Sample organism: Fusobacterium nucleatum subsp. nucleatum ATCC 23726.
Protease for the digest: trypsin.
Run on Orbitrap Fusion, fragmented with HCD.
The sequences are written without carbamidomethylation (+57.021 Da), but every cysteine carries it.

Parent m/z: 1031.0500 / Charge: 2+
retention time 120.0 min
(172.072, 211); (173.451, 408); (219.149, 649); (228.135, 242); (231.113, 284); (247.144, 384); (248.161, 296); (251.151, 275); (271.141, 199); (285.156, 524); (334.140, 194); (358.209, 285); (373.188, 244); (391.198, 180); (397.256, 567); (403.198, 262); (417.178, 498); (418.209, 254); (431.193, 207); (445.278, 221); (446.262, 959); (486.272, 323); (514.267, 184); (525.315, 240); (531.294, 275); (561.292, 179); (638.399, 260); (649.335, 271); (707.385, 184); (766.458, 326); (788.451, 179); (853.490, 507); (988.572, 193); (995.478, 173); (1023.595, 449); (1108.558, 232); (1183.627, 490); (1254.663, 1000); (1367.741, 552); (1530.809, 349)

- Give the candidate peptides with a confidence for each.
  FVGNLYIACGISGALQHLK
Confidence: confident

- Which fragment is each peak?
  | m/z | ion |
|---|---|
| 397.256 | y3 |
| 525.315 | y4 |
| 638.399 | y5 |
| 766.458 | y7 |
| 853.490 | y8 |
| 1023.595 | y10 |
| 1183.627 | y11 |
| 1254.663 | y12 |
| 1367.741 | y13 |
| 1530.809 | y14 |
| 247.144 | b2 |
| 418.209 | b4 |
| 531.294 | b5 |
| 514.267 | b5-17 |
| 219.149 | a2 |
| 172.072 | internal GN |
| 228.135 | internal NL |
| 251.151 | internal HL |
| 271.141 | internal VGN |
| 285.156 | internal GNL |
| 391.198 | internal NLY |

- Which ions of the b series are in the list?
  b2, b4 and b5.

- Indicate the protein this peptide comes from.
  Rubredoxin (bcd, D5RDA0), residues 498 to 516.

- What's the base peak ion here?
  Ion y12 is the peak at m/z 1254.663: the last 12 residues (ACGISGALQHLK), charge 1+.